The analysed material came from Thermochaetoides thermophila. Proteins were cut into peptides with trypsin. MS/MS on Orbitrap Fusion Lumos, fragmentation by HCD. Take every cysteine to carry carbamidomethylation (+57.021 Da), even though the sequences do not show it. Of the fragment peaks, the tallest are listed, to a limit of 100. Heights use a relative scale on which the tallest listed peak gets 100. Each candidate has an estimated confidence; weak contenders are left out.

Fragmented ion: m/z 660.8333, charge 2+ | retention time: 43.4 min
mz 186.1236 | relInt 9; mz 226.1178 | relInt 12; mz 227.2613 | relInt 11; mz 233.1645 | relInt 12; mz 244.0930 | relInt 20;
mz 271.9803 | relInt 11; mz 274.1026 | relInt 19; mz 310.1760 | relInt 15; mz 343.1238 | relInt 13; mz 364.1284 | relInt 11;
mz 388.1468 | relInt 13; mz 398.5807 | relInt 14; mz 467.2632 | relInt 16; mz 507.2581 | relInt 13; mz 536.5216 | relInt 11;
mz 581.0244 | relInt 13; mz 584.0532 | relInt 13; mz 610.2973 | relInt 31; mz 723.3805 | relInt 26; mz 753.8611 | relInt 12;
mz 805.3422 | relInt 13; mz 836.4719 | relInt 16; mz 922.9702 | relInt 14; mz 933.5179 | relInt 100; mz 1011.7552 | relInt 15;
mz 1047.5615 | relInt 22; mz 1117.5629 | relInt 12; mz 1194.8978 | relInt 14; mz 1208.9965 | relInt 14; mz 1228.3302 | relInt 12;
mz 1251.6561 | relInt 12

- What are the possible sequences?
  SGENPLLNWYK (secure)

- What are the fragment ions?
  933.5179 y7, 610.2973 y4, 723.3805 y5, 1047.5615 y8, 244.0930 int. EN, 274.1026 b3, 467.2632 y7^2, 836.4719 y6, 310.1760 y2, 388.1468 b4

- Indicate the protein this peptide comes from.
  Protein arginine methyltransferase NDUFAF7 (CTHT_0060880, G0SF57, Chaetomium thermophilum), residues 435 to 445.